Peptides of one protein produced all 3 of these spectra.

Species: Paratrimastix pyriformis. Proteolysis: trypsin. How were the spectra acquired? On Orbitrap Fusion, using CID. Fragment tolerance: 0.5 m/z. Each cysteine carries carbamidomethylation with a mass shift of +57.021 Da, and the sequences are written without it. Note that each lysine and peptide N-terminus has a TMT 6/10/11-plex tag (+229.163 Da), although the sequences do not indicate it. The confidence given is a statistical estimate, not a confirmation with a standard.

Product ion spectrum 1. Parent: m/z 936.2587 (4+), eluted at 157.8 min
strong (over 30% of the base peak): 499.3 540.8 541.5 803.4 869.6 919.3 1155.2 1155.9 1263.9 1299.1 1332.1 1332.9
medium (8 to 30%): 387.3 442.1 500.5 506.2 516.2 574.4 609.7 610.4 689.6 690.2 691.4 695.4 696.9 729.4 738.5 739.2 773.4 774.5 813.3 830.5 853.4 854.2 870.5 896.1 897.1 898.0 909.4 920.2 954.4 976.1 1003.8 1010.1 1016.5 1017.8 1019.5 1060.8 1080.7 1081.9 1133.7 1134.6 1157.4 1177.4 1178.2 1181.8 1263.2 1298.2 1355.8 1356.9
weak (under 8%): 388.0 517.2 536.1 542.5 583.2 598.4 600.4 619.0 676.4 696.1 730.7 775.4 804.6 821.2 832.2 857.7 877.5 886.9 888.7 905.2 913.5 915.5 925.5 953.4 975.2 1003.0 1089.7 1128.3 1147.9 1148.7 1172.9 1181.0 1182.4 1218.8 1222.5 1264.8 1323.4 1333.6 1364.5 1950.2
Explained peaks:
y4	506.2
y6 +GL	676.4
y7 +P	773.4
y7++	387.3
y10 +PPL	1080.7
y10++	540.8
y13++ +PIV	695.4
y14++ +S	739.2
y16++ +GA	803.4
y17++ +T	853.4
y19++ +IS	953.4
y20++ +V	1003.0
y25++	1298.2
b2 +LV	442.1
b4 +TG	600.4
b5 +E	729.4
b6 +T	830.5
b8 +GE	1016.5
b10 +MA	1218.8
b11++ +Y	691.4
b15++	919.3
b16 +I	1950.2
b17++ +S	1019.5
b20++ +TGA	1133.7
b21++ +S	1177.4
b24++ +PIV	1332.1
b17-H2O++	1010.1
b18-H2O++	1060.8
y10 iso1	1081.9
Hits:
#1 LVTGETGEMAYDQLVISTGASPIVPPLPGLPHPR (0.99)

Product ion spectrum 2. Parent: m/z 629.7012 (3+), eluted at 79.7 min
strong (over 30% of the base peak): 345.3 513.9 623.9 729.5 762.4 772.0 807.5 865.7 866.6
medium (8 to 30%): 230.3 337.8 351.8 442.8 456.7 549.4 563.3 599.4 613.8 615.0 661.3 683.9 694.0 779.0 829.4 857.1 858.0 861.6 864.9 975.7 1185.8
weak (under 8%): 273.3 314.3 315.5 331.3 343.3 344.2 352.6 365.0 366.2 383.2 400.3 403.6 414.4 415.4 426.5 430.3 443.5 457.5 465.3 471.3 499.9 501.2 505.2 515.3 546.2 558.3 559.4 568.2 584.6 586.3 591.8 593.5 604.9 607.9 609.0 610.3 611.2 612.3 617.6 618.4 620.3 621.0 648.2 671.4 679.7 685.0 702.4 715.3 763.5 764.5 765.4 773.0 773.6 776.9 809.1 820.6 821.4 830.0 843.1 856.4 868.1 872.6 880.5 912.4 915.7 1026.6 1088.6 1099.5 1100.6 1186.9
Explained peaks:
y4	430.3
y5 +A	501.2
y6 +C	661.3
y7 +T	762.4
y8 +V	861.6
y9 +N	975.7
y10 +I	1088.6
y11 +P	1185.8
y11++	593.5
y12++ +K	772.0
b1 +D	345.3
b2 +K	702.4
b2++	351.8
b4++ +PI	456.7
b5 +N	1026.6
b5++	513.9
b6++ +V	563.3
b7++ +T	613.8
b8++ +C	694.0
b9++ +A	729.5
b10++ +V	779.0
b11++ +G	807.5
b12++ +V	857.1
precursor-H2O+++	623.9
y7 iso1	763.5
y11 iso1	1186.9
Hits:
#1 DKPINVTCAVGVR (0.99)

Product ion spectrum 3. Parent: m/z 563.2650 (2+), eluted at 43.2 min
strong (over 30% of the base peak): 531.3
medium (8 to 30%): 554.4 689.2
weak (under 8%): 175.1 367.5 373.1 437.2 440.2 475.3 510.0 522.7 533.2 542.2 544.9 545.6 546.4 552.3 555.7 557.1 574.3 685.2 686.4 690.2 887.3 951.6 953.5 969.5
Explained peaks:
y1 +R	175.1
y3 +M(ox)D	437.2
b2 +NM	475.3
b4 +VD	689.2
b6 +M(ox)D	951.6
a3	546.4
precursor-H2O++	554.4
b4 iso1	690.2
Hits:
#1 NMVDM(ox)DR (0.99)

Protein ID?
Coenzyme A disulfide reductase (PAPYR_10563, A0ABQ8U5N0).

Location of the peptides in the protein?
LVTGETGEMAYDQLVISTGASPIVPPLPGLPHPR (100-133), NMVDMDR (139-145), DKPINVTCAVGVR (566-578).

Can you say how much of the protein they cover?
The coverage comes to 54 of 647 residues, or 8%.